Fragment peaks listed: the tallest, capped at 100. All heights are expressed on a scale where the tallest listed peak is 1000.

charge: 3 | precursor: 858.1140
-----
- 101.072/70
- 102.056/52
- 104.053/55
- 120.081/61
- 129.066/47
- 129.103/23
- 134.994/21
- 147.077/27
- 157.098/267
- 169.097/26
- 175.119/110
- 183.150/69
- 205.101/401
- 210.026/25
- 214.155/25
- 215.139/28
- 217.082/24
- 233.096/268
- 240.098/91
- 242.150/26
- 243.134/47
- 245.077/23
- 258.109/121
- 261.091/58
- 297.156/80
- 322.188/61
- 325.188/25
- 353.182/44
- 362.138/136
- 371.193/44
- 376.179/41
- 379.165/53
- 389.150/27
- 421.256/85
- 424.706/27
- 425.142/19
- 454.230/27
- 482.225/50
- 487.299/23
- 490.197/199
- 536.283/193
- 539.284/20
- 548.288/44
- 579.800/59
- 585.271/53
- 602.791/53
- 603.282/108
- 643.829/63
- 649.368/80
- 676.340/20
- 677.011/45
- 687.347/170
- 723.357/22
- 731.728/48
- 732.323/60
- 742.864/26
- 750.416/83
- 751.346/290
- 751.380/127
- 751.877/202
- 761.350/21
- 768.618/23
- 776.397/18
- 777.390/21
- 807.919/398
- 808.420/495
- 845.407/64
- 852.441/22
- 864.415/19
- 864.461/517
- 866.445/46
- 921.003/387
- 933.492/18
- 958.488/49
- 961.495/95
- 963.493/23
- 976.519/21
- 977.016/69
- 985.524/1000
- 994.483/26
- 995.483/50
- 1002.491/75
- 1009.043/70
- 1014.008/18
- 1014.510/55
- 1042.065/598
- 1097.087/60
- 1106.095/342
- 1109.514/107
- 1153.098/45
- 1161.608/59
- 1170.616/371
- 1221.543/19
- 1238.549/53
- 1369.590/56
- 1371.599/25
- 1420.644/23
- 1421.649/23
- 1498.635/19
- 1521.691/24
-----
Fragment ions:
| m/z | ion |
|---|---|
| 175.119 | y1 +R |
| 548.288 | y4 +EMI |
| 776.397 | y6 +VE |
| 1002.491 | y8 +PE |
| 579.800 | y9(2+) +R |
| 643.829 | y10(2+) +Q |
| 687.347 | y11(2+) +S |
| 751.380 | y12(2+) +Q |
| 807.919 | y13(2+) +L |
| 864.461 | y14(2+) +L |
| 921.003 | y15(2+) +L |
| 985.524 | y16(2+) +E |
| 1042.065 | y17(2+) +I |
| 1106.095 | y18(2+) +Q |
| 1170.616 | y19(2+) +E |
| 233.096 | b2 +TM |
| 362.138 | b3 +E |
| 490.197 | b4 +Q |
| 603.282 | b5 +I |
| 732.323 | b6 +E |
| 845.407 | b7 +L |
| 958.488 | b8 +L |
| 742.864 | y12-NH3(2+) |
| 976.519 | y16-H2O(2+) |
| 977.016 | y16-NH3(2+) |
| 1097.087 | y18-H2O(2+) |
| 1161.608 | y19-H2O(2+) |
| 585.271 | b5-H2O |
| 205.101 | a2 |
| 852.441 | p-NH3(3+) |
| 214.155 | internal-QI-CO |
| 215.139 | internal-IE-CO |
| 240.098 | internal-EQ-H2O |
| 242.150 | internal-QI |
| 243.134 | internal-IE |
| 258.109 | internal-EQ |
| 261.091 | internal-ME |
| 353.182 | internal-EQI-H2O |
| 371.193 | internal-EQI |
| 389.150 | internal-MEQ |
| 101.072 | Q immonium |
| 102.056 | E immonium |
| 104.053 | M immonium |
| 751.877 | y12(2+) iso1 |
| 808.420 | y13(2+) iso1 |
Peptide call: TMEQIELLLQSQRPEVEEMIR
Reliability: 99%
Next best: nothing close
Modified residues: none
Theoretical neutral mass: 2571.3037 Da
Error: +6.4 ppm
Intensity explained: 72%
Observed mass: 2571.320 Da
Stretches of unproven order: T1-M2, P14-E15, V16-E17, E18-I20

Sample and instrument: Sample species: Homo sapiens. Conditions of this sample: strain: U2OS; material: cells; method: Q Exactive HF; fraction: F5. Proteins were proteolysed with trypsin. Method used for fragmentation: HCD.